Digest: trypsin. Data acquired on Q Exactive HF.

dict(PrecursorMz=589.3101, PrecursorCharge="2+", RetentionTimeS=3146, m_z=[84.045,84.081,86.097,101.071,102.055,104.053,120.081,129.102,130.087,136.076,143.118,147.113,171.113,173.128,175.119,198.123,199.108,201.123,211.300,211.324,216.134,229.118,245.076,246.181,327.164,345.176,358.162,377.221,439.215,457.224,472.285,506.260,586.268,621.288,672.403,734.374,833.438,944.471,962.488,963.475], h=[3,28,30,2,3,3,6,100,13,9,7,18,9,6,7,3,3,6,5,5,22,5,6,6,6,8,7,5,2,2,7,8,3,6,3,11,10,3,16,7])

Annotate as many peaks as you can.
- y1, 147.113
- y2, 246.181
- y3, 377.221
- y4, 506.260
- y5, 621.288
- y6, 734.374
- y7, 833.438
- y8, 962.488
- b2, 216.134
- b3, 345.176
- y1-H2O, 129.102
- y1-NH3, 130.087
- y8-H2O, 944.471
- b2-H2O, 198.123
- b2-NH3, 199.108
- b3-H2O, 327.164
- internal EV-CO, 201.123
- internal EV, 229.118
- internal DE, 245.076
- internal LDE, 358.162
- imm E-H2O, 84.045
- imm K-NH3, 84.081
- imm L/I, 86.097
- imm E, 102.055
- imm M, 104.053

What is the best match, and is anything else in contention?
- SKEVLDEMVK | 99%

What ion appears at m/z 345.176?
m/z 345.176, ion b3, the first 3 residues (SKE), charge 1+.

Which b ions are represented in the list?
b2 and b3.

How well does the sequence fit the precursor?
theoretical_mz=589.3103; error=-0.3 ppm.